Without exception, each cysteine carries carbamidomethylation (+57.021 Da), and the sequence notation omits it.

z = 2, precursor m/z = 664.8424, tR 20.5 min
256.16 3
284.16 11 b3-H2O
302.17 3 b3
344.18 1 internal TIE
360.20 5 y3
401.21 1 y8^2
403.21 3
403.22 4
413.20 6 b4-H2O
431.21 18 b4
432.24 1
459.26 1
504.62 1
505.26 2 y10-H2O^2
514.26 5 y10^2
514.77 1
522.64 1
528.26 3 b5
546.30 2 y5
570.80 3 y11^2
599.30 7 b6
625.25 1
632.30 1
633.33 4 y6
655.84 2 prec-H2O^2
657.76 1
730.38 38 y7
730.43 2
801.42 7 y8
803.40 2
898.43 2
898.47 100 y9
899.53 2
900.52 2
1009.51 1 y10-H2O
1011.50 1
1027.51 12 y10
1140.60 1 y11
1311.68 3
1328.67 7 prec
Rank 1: STIEPAPSSVGQR - very high, 99%
Precursor mass error: -2.2 ppm | Explained intensity: 88% | Protein match: TetR-family transcriptional regulator (CCNA_01864, A0A0H3C8D2) | Position in protein: 2-14 | Protein's organism: Caulobacter vibrioides | Neutral mass: 1327.670 Da | Residues the ladder does not order: S1-T2, S9-V10, G11-R13

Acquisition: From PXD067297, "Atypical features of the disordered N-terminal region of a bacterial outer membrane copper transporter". Source species: Caulobacter vibrioides NA1000. Sample conditions: strain: NA1000; medium: PYE. Proteolysis was carried out with trypsin. The peptides were measured on timsTOF Pro.